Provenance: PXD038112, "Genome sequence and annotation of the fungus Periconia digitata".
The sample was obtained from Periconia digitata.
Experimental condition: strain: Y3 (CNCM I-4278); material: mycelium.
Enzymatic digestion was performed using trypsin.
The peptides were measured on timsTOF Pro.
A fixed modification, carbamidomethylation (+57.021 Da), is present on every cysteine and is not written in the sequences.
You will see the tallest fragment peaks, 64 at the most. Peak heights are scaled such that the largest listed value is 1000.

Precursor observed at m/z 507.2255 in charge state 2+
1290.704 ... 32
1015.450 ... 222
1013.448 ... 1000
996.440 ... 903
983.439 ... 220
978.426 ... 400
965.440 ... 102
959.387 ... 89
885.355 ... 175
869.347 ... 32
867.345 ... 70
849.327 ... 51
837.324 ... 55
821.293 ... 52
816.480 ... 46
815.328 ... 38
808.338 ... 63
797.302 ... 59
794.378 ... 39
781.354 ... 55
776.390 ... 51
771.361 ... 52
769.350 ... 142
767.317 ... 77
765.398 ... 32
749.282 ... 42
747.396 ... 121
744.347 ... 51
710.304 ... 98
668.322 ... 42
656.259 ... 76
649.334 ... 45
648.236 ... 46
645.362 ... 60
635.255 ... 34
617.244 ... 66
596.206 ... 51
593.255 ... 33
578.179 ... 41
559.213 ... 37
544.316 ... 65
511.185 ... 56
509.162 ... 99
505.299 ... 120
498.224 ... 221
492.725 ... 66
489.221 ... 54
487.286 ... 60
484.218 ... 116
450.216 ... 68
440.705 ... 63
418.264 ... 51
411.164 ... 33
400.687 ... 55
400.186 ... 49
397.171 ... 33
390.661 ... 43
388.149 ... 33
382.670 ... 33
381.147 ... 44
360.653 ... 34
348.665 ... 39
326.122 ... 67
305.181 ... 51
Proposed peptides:
1. DVLQSISAK and an iron(III) ion in place of three protons (+52.911 Da), position not fixed by the fragments [low]
Precursor neutral mass: 1012.436 Da
Fragment ions: y3 (305.181), y4 (418.264), y5 (505.299), b4 (509.162), b8 (867.345), y5-H2O (487.286), b5-H2O (578.179), b8-H2O (849.327), precursor-H2O^2 (498.224), precursor (1013.448)